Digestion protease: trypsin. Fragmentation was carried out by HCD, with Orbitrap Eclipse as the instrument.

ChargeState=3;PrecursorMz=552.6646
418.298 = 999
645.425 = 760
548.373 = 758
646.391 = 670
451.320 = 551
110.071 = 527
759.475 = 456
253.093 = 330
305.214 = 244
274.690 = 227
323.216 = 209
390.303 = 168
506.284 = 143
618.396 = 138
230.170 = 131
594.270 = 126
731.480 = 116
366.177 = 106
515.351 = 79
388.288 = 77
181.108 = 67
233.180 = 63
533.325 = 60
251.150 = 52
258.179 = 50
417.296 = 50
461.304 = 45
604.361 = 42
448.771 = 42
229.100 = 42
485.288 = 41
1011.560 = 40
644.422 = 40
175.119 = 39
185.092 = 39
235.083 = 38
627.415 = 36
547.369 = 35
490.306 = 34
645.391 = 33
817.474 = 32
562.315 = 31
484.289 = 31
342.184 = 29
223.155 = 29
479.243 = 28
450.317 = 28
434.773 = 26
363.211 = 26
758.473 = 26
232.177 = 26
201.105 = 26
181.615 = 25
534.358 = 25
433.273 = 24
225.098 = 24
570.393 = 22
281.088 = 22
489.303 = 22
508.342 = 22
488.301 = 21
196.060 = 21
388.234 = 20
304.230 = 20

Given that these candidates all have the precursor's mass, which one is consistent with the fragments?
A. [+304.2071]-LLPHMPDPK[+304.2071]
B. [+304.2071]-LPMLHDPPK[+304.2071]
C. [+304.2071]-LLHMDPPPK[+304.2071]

The answer is [+304.2071]-LPMLHDPPK[+304.2071], option B. Number of matched b and y ions: 5 for A, 12 for B and 8 for C.

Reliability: 99%
Assigned peaks: 110.07 (imm. H); 201.11 (int PM-CO); 223.16 (int LH-CO); 225.10 (int HD-CO); 229.10 (int PM); 251.15 (int LH); 253.09 (int HD); 274.69 (y2++); 305.21 (intact tag); 323.22 (y3++); 342.18 (int PML); 366.18 (int LHD); 390.30 (a1+); 418.30 (b1+); 448.77 (b5++); 451.32 (y1+); 479.24 (int PMLH); 506.28 (b6++); 515.35 (b2+); 548.37 (y2+); 562.32 (y7-H2O++); 594.27 (int PMLHD); 618.40 (a3+); 627.42 (y3-H2O+); 645.43 (y3+); 646.39 (b3+); 731.48 (a4+); 759.48 (b4+); 1011.56 (b6+)